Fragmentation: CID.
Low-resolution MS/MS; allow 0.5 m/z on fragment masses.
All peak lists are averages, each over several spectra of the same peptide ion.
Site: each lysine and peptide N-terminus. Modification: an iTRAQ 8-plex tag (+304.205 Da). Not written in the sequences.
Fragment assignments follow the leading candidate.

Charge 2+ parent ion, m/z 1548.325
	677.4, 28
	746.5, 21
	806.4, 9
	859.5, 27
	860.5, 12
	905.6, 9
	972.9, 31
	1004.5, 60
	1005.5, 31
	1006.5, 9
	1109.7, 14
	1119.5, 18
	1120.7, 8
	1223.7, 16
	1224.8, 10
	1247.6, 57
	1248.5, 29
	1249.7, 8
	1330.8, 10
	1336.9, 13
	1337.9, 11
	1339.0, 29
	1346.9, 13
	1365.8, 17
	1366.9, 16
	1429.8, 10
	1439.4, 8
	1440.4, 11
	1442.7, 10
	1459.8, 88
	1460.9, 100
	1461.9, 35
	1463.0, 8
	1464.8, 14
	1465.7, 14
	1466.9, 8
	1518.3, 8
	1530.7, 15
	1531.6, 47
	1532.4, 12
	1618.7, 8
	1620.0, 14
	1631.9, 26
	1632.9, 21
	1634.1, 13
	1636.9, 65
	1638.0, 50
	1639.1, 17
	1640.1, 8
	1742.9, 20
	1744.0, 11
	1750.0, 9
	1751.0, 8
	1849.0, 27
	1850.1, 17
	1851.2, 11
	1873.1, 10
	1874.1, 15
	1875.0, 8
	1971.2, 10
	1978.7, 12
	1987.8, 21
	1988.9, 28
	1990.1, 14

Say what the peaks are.
y5	677.4
b4	746.5
y6	806.4
b5	859.5
b5 iso1	860.5
y7	905.6
y8	1004.5
y8 iso1	1005.5
b7	1109.7
y9	1119.5
y9 iso1	1120.7
b8	1223.7
b8 iso1	1224.8
y11	1247.6
y11 iso1	1248.5
b9	1336.9
b9 iso1	1337.9
y24++	1339.0
y13	1459.8
y13 iso1	1460.9
b10	1464.8
b10 iso1	1465.7
y15	1631.9
y15 iso1	1632.9
b12	1636.9
b12 iso1	1638.0
y16-NH3	1742.9
y16-NH3 iso1	1744.0
b13	1750.0
b13 iso1	1751.0
b14	1849.0
b14 iso1	1850.1
y17	1873.1

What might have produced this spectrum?
* DVLNILHNLQGDLVGADVVEYNPQR, probability 0.99